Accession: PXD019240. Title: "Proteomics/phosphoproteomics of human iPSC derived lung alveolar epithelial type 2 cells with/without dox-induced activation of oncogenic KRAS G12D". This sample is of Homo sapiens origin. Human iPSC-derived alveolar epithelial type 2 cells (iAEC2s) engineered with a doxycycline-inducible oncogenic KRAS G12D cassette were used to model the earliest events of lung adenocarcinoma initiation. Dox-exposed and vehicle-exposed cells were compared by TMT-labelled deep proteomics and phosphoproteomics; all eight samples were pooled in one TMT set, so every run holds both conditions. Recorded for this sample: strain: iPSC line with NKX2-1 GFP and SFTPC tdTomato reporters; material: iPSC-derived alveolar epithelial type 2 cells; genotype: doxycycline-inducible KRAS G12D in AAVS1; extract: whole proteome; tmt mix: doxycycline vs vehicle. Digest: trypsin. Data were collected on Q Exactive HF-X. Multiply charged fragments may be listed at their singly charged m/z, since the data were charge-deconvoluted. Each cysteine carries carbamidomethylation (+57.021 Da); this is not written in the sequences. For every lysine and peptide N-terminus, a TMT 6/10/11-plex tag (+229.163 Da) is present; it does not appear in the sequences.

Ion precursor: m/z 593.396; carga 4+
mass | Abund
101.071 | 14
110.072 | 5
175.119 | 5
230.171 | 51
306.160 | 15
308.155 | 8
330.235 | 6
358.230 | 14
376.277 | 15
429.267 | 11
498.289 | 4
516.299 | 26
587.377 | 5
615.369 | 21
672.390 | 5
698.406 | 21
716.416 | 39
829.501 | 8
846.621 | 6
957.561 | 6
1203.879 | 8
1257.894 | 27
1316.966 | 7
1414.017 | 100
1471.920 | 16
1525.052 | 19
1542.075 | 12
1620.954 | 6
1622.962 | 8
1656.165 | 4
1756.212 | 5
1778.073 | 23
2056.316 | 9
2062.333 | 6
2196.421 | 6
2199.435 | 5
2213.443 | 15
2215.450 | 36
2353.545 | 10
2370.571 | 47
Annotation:
ion	m/z
y1	376.277
y3	846.621
y4	1203.879
y5	1316.966
y6	1414.017
y7	1542.075
y9	1756.212
b1	358.230
b2	429.267
b3	516.299
b4	615.369
b5	716.416
b6	829.501
b7	957.561
y7-NH3	1525.052
b3-H2O	498.289
b5-H2O	698.406
a1	330.235
a4	587.377
precursor	2370.571
Q immonium	101.071
whole tag	230.171
Candidate peptides:
* QASVTLQPLKIKK, almost certain, 99%
Calculated mass: 2369.5545 Da; Backbone bonds with an ion: 11 of 12; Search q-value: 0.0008; Species: Homo sapiens; Neutral mass: 2369.555 Da; Residues whose order the peaks leave open: I11-K12